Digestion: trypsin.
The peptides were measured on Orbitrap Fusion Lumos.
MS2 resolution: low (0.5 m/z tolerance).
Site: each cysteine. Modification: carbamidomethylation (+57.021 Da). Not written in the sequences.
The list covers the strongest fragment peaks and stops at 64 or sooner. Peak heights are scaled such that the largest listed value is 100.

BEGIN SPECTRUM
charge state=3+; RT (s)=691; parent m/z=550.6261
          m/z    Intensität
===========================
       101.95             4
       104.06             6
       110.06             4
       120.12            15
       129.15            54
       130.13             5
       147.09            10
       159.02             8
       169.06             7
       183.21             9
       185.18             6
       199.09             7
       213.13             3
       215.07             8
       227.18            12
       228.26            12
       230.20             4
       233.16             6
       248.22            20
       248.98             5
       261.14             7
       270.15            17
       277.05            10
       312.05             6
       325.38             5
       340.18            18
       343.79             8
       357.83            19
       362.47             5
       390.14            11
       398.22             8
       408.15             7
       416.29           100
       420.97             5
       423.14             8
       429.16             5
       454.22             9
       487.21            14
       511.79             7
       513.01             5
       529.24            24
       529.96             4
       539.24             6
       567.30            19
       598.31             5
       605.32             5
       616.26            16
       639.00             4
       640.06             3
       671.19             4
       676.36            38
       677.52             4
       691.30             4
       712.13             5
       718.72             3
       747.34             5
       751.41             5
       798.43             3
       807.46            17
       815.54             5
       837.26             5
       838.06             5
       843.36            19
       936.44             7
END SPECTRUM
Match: KVPELM[Oxidation]EMFLPATK [99%]
Modified residues: oxidation on M6; Chemical formula: C75H124N16O21S2; Share of listed intensity explained: 54%; Bond coverage: 9 of 13; Order taken from the database: K1-E4, P11-A12
Assigned peaks: 104.06 -> imm. M | 120.12 -> imm. F | 129.15 -> y1-H2O | 147.09 -> y1 | 230.20 -> y2-H2O | 248.22 -> y2 | 357.83 -> b6++ | 398.22 -> y4-H2O | 416.29 -> y4 | 454.22 -> b4 | 529.24 -> y5 | 567.30 -> b5 | 676.36 -> y6 | 677.52 -> y6 isotope | 807.46 -> y7 | 843.36 -> b7 | 936.44 -> y8